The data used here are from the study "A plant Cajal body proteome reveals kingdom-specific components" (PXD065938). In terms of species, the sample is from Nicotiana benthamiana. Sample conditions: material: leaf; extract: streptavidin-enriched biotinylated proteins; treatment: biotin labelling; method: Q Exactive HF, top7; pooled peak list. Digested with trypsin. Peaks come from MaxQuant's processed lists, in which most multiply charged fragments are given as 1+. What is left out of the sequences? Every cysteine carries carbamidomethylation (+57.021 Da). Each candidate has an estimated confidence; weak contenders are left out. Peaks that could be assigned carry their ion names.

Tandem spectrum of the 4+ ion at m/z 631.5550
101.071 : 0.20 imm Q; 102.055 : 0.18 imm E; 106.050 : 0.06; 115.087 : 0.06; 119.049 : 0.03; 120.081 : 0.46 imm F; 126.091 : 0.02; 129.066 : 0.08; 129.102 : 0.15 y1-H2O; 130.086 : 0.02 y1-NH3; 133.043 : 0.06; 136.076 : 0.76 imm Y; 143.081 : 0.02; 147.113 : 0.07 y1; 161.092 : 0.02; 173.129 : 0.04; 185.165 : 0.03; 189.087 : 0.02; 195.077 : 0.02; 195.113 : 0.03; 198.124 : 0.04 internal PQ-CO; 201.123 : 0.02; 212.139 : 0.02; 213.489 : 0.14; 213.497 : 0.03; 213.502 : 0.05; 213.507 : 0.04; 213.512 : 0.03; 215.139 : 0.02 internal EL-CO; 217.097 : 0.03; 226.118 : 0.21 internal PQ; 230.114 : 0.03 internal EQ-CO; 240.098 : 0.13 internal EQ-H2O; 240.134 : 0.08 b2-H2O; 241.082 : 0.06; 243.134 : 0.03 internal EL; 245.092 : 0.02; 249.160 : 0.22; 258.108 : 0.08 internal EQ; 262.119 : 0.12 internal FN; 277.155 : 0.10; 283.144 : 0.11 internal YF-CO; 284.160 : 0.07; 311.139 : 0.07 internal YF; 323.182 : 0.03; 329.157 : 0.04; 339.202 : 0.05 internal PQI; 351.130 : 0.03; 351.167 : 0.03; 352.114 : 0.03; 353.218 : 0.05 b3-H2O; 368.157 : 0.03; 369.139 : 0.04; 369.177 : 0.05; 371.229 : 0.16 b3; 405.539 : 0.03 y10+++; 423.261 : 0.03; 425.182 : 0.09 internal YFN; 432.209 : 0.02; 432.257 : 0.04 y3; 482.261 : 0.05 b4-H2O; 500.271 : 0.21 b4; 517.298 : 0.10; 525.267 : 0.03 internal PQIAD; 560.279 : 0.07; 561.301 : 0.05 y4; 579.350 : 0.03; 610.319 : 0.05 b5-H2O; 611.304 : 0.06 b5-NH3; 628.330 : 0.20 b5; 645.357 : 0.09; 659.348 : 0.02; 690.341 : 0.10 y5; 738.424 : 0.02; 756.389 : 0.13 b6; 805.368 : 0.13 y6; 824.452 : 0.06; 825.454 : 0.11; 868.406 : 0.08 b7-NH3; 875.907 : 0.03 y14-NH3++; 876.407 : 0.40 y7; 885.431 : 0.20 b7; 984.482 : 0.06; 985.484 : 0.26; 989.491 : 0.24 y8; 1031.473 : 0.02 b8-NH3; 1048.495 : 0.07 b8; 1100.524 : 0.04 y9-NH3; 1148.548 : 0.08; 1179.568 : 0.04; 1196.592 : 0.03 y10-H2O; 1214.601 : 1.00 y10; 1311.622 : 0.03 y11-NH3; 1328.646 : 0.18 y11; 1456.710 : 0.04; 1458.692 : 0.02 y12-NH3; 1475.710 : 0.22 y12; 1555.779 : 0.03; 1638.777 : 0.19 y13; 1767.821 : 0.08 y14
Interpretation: KELEQQEYFNPQIADEEREK, probability 99%
PTMs: none
Chemical formula: C109H167N29O40
Mass error: -0.6 ppm
Bond coverage: 15 of 19
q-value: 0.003